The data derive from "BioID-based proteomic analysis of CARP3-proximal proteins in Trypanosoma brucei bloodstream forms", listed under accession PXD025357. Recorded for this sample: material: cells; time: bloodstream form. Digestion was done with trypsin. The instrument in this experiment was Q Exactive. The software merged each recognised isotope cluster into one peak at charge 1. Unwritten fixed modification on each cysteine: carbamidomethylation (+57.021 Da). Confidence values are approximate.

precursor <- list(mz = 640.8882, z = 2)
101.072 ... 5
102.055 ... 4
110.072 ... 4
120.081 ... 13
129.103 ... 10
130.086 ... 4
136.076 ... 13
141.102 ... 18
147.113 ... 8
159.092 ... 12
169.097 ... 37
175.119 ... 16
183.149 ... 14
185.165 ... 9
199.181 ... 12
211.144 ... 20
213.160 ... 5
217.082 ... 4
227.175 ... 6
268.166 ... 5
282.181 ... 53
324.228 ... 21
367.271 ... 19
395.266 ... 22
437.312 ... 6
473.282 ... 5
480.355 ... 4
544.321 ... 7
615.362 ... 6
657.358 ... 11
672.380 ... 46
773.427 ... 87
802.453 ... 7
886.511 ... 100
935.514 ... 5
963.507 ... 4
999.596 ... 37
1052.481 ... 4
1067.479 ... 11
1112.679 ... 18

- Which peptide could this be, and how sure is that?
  {"APLILTGAAALNR": "firm"}

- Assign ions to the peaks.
  141.102 a2, 169.097 b2, 175.119 y1, 183.149 internal-PL-CO, 199.181 internal-LI-CO, 211.144 internal-PL, 227.175 internal-LI, 282.181 b3, 324.228 internal-PLI, 367.271 a4, 395.266 b4, 437.312 internal-PLIL, 473.282 y4, 544.321 y5, 615.362 y6, 672.380 y7, 773.427 y8, 886.511 y9, 999.596 y10, 1112.679 y11